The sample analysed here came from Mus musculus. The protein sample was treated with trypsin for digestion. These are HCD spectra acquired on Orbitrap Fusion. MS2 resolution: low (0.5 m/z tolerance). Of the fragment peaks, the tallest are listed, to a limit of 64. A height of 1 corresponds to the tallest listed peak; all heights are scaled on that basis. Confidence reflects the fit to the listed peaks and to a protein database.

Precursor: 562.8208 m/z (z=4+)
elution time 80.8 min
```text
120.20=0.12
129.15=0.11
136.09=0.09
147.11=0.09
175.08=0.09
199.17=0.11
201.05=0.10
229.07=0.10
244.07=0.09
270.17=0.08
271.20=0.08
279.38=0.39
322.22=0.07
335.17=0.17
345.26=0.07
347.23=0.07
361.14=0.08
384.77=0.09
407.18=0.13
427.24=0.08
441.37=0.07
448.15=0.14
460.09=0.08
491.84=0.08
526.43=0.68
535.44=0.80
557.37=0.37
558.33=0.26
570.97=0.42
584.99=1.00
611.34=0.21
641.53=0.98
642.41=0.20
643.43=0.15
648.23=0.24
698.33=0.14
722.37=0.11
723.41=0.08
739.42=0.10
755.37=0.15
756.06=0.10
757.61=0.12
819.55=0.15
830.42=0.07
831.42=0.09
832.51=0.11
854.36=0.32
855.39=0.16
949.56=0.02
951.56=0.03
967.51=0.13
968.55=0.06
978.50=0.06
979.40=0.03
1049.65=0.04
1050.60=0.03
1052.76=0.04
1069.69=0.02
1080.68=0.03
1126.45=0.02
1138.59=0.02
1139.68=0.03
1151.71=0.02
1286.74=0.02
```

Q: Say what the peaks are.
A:
b10²⁺	584.99
b11²⁺	641.53
b9²⁺	535.44
b9-H2O²⁺	526.43
y7	854.36
y5	611.34
y3	335.17
y7 isotope	855.39
b13²⁺	755.37
b14²⁺	819.55
y18³⁺ or b12²⁺	698.33
y4	448.15
y8	967.51
y6-NH3	722.37
a1 or y1-H2O	129.15
y6	739.42
immonium Y	136.09
b6²⁺	384.77
y1	147.11
b4²⁺	271.20
b8²⁺	491.84
b7²⁺	441.37
y9	1080.68
y8-H2O	949.56
b10-NH3	1151.71
b9	1069.69

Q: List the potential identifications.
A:
- RRLDINITSVLIDQYISTK, firm

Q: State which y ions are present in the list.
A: y1, y3, y4, y5, y6, y7, y8 and y9.

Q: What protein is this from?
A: Vacuolar protein sorting 13D (Vps13d, B1ART2), residues 2799 to 2817.

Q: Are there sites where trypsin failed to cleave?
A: The count is 2, after R1 and R2.

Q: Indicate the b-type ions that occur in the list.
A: b4, b6, b7, b8, b9, b10, b11, b13 and b14.